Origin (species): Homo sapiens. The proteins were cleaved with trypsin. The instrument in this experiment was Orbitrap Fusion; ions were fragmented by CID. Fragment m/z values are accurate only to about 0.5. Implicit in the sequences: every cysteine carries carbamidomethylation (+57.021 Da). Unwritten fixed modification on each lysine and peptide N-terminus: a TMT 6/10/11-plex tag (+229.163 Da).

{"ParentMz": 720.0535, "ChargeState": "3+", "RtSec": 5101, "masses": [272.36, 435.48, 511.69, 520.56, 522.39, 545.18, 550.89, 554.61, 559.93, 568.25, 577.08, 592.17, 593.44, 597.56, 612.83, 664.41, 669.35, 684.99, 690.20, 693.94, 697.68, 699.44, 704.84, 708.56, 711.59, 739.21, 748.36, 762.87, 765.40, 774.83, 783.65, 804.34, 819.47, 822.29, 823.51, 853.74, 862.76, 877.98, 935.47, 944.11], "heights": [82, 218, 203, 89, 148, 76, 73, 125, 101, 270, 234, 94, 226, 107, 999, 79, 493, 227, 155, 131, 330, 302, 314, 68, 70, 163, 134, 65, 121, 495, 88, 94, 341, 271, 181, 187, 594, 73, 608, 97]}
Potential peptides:
1. GHDASQITLALGTAASYPR: 99%
Molecular formula: C91[13C]4H153N26[15N]O30 | Precursor error: +0.3 ppm | Matched intensity: 53% | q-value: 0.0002 | Source protein: Negative elongation factor C/D (NELFCD, Q8IXH7) | Measured neutral mass: 2157.139 Da
Matched peaks: 272.36 is y2 | 435.48 is y3 | 520.56 is b8(2+) | 522.39 is y4 | 577.08 is b9(2+) | 593.44 is y5 | 664.41 is y6 | 669.35 is b11(2+) | 697.68 is b12(2+) | 739.21 is b13-H2O(2+) | 748.36 is b13(2+) or y7-NH3 | 765.40 is y7 | 774.83 is y15(2+) or b14-H2O(2+) | 783.65 is b14(2+) | 822.29 is y8 | 853.74 is b16-H2O(2+) | 862.76 is b16(2+) | 935.47 is y9 | 944.11 is b17(2+)